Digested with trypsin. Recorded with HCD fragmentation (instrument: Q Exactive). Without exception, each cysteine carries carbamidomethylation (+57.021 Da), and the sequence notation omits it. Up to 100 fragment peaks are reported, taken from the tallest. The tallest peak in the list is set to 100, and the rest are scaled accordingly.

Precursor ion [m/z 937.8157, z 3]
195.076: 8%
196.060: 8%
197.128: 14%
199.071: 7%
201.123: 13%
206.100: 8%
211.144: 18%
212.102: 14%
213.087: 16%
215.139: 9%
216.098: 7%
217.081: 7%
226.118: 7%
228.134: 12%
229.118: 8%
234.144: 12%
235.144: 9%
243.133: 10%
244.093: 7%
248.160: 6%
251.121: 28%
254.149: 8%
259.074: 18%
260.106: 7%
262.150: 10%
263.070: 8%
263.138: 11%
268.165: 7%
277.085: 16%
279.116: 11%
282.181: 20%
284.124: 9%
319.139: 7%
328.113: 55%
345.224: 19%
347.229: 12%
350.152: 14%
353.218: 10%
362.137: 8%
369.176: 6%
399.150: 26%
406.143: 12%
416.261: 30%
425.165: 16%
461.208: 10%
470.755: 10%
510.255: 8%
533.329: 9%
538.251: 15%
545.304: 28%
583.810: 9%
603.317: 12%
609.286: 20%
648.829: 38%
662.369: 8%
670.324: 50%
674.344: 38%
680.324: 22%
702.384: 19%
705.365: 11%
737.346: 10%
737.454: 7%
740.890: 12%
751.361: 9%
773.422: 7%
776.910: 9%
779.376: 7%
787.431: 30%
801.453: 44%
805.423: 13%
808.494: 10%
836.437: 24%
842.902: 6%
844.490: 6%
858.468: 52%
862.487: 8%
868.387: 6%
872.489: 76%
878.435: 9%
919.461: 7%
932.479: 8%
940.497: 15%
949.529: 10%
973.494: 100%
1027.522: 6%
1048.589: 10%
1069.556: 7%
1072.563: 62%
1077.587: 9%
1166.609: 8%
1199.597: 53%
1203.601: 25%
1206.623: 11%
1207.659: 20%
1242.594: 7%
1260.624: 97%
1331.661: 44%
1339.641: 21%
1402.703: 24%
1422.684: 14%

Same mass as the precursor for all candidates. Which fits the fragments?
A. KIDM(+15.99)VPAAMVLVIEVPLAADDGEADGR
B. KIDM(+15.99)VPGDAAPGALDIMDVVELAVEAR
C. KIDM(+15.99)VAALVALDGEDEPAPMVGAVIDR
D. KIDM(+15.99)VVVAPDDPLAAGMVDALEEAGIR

D, KIDM(+15.99)VVVAPDDPLAAGMVDALEEAGIR. The counts of b and y ions that match are 3 for A, 3 for B, 4 for C and 21 for D.

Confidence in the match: high, 99%
Matched peaks: 973.494 is y9, 1260.624 is y12, 872.489 is b8, 1072.563 is y10, 328.113 is int. PDD, 1199.597 is b11, 858.468 is y8, 1331.661 is y13, 801.453 is b7, 674.344 is y6, 648.829 is b12(2+), 416.261 is y4, 787.431 is y7, 545.304 is y5, 399.150 is int. APDD, 1203.601 is y11, 1402.703 is y14, 609.286 is int. PDDPLA, 282.181 is int. PLA, 345.224 is y3, 702.384 is b6, 211.144 is int. PL, 213.087 is int. PD, 425.165 is int. PDDP, 538.251 is int. PDDPL, 201.123 is int. ID-28, 740.890 is b14(2+), 603.317 is b5, 705.365 is b13(2+), 461.208 is int. DM(+15.99)VV, 808.494 is b8-64, 353.218 is int. PLAA, 243.133 is int. LE, 215.139 is int. LE-28, 284.124 is int. APD, 229.118 is int. ID, 362.137 is int. DM(+15.99)V, 263.070 is int. DM(+15.99), 268.165 is int. VAP, 260.106 is int. AGM, 1069.556 is b21(2+), 737.454 is b7-64, 844.490 is a8